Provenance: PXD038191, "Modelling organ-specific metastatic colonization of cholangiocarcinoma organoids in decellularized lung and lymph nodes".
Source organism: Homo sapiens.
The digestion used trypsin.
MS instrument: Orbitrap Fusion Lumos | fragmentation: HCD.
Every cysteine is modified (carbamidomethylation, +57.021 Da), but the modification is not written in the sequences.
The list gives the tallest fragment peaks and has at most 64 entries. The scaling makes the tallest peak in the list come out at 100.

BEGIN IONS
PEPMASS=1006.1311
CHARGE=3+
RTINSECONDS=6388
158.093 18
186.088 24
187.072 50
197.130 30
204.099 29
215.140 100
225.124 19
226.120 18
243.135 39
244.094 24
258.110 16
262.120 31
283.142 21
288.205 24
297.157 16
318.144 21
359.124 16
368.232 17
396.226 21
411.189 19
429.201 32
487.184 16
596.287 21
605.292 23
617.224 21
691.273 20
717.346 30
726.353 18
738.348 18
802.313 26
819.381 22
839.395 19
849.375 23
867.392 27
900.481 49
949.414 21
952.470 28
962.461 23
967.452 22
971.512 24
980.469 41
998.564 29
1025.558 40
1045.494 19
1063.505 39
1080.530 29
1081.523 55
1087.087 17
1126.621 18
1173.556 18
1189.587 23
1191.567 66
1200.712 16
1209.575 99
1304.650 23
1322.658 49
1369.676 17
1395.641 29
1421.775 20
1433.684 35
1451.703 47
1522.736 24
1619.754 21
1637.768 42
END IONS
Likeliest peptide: EIGEATEHLTQLEADLTDVQDENFNAN
ID confidence: 0.90
PTMs: none
Mass error: +4.4 ppm
Share of listed intensity explained: 65%
Backbone bonds with an ion: 12 of 26
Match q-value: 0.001
Protein: Laminin subunit beta-2 (LAMB2, P55268)
Precursor neutral mass: 3015.371 Da
Specificity: one end was not made by the enzyme
Fragment assignments: 204.099 = y2 +AN | 318.144 = y3 +N | 243.135 = b2 +EI | 429.201 = b4 +GE | 867.392 = b8 | 980.469 = b9 +L | 1081.523 = b10 +T | 1209.575 = b11 +Q | 605.292 = b11^2+ | 1322.658 = b12 +L | 1451.703 = b13 +E | 726.353 = b13^2+ | 1522.736 = b14 +A | 1637.768 = b15 +D | 819.381 = b15^2+ | 186.088 = y2-18 | 187.072 = y2-17 | 691.273 = y6-17 | 225.124 = b2-18 | 411.189 = b4-18 | 849.375 = b8-18 | 962.461 = b9-18 | 1063.505 = b10-18 | 1191.567 = b11-18 | 596.287 = b11-18^2+ | 1304.650 = b12-18 | 1433.684 = b13-18 | 717.346 = b13-18^2+ | 1619.754 = b15-18 | 215.140 = a2 | 839.395 = a8 | 952.470 = a9 | 244.094 = internal-QD | 258.110 = internal-GEA | 262.120 = internal-NF